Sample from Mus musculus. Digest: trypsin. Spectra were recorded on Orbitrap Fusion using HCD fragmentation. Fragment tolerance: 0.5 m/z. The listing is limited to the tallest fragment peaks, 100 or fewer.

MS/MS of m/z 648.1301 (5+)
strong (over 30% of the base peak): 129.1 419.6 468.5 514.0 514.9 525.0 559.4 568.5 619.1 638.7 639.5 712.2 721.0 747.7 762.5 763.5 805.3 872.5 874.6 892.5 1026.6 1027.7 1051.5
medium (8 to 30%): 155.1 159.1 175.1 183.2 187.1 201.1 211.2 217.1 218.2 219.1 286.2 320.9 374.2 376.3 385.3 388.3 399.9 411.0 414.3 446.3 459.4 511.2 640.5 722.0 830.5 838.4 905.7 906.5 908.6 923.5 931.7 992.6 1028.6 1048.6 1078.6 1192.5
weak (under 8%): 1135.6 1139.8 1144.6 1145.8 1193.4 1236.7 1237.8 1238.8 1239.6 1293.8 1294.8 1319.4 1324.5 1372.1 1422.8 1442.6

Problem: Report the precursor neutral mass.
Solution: It is 3235.614 Da, since (m/z − 1.00728) × 5 gives that value.

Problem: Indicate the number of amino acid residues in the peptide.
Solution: 31 residues.

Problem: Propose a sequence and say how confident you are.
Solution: HRTLENSPISSCDTSDAEGPLPVNSAAVLKK (99%)

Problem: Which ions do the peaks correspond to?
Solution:
y1-H2O 129.1
b6 2+ 376.3
y3 388.3
b7 2+ 419.6
b8 2+ 468.5
y10 2+ 514.0
b9 2+ 525.0
b10 2+ 568.5
y12 2+ 619.1
y14 2+ 712.2
b13 2+ 721.0
y15 2+ 747.7
y16 2+ 805.3
y8 830.5
b7 838.4
b16 2+ 872.5
y10 1026.6
y10 13C 1027.7
b9 1048.6
y21 2+ 1051.5
b10 1135.6
y11 1139.8
b22-H2O 2+ 1145.8
y12 1236.7
y12 13C 1237.8
y13 1293.8
y13 13C 1294.8
y14 1422.8

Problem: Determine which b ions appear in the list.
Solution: b6, b7, b8, b9, b10, b13 and b16.

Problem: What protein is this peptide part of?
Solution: Actin filament-associated protein 1 (Afap1, Q80YS6), residues 674 to 704.